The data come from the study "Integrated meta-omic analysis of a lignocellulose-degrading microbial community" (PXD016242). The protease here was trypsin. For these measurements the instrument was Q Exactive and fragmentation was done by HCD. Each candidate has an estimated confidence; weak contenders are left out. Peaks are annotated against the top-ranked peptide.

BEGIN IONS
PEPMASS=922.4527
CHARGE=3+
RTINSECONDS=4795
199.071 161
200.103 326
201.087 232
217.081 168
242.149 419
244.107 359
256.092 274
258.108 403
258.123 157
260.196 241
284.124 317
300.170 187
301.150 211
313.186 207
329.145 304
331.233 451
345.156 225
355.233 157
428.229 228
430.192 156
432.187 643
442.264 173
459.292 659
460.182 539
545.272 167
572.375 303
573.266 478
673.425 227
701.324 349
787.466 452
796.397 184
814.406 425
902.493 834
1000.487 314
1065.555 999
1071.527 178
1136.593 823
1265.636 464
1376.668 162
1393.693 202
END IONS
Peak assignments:
1065.56: y9
902.49: y8
1136.59: y10
459.29: y4
432.19: a4
460.18: b4
573.27: b5
1265.64: y11
787.47: y7
331.23: y3
814.41: b7
242.15: internal LQ
258.11: internal QE
244.11: internal GW
701.32: b6
200.10: internal AQ
1000.49: b8
329.15: internal AQE
572.38: y5
256.09: b3-H2O
260.20: y2
201.09: internal AE
428.23: internal WLQ
673.43: y6
345.16: internal TGW
301.15: internal TAQ
313.19: internal IQA
1393.69: y12
300.17: internal WL
796.40: b7-H2O
1071.53: b9
442.26: y4-NH3
217.08: b2
545.27: a5
1376.67: y12-NH3
199.07: b2-H2O
355.23: internal LQL
258.12: internal WA
430.19: internal ETAQ
Suggested sequence: DTGWLQLWAETAQEAYDNTIQAIK, probability 0.99
Modifications: none
Calculated monoisotopic mass: 2764.3344 Da
Explained intensity: 98%
Cleavages seen: 18 of 23
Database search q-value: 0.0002
Protein: Pyruvate synthase subunit PorA (Pyruvate oxidoreductasealpha chain) (POR) (Pyruvic-ferredoxin oxidoreductase subunit alpha) (COPRO5265_1197, B5Y9Q8)
Residues: 127-150
Observed mass: 2764.336 Da
Stretches of unproven order: D1-T2, G3-W4, E10-A12, I23-K24